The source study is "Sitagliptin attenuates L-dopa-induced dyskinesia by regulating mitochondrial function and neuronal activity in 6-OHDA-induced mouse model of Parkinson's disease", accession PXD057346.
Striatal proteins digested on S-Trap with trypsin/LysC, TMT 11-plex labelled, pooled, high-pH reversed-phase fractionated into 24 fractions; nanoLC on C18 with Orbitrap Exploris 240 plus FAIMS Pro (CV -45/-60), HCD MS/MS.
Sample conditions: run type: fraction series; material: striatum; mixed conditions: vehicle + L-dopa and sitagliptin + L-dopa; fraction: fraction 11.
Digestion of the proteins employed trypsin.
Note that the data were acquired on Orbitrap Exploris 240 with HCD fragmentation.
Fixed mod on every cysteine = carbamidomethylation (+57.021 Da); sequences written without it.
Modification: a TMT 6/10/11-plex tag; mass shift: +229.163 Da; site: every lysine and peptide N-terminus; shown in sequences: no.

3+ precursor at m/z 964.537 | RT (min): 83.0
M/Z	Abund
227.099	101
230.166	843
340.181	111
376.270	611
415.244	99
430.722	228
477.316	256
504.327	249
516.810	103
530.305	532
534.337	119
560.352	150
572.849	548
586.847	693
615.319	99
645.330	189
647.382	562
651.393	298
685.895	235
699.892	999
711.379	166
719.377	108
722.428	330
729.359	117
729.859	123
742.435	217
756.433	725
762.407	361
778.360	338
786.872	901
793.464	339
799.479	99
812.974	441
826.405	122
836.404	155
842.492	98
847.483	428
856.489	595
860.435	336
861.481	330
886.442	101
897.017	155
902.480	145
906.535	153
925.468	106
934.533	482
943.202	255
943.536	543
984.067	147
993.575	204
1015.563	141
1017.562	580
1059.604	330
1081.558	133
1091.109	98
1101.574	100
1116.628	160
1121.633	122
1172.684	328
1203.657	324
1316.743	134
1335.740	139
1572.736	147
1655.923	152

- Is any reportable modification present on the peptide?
  Yes, the peptide has oxidation on M19.

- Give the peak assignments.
  m/z 376.270: y1
m/z 477.316: y2
m/z 711.379: y4
m/z 826.405: y5
m/z 925.468: y6
m/z 1081.558: y8
m/z 415.244: b2
m/z 645.330: b4
m/z 1059.604: b6
m/z 530.305: b6++
m/z 1172.684: b7
m/z 586.847: b7++
m/z 699.892: b9++
m/z 756.433: b10++
m/z 812.974: b11++
m/z 856.489: b12++
m/z 934.533: b14++
m/z 984.067: b15++
m/z 1091.109: b17++
m/z 560.352: y3-CH4SO
m/z 647.382: y4-CH4SO
m/z 762.407: y5-CH4SO
m/z 1017.562: y8-CH4SO
m/z 1116.628: y9-CH4SO
m/z 1203.657: y10-CH4SO
m/z 1316.743: y11-CH4SO
m/z 1655.923: y14-CH4SO
m/z 847.483: b12-H2O++
m/z 897.017: b13-H2O++
m/z 943.202: prec-CH4SO+++
m/z 227.099: int PE
m/z 340.181: int IPE
m/z 230.166: tag ion
m/z 943.536: prec-CH4SO+++ isotope

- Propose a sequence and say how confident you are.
  GQTEGKIPELLSVGVVDSM[Oxidation]TK
Reliability: 0.99

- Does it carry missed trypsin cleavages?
  After K6; 1 in total.

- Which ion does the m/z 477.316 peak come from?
  For m/z 477.316, the assignment is y2: the last 2 residues (TK), charge 1+.

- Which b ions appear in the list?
  b2, b4, b6, b7, b9, b10, b11, b12, b14, b15 and b17.

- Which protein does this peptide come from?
  Leukocyte elastase inhibitor A (Serpinb1a, Q9D154), residues 138 to 158.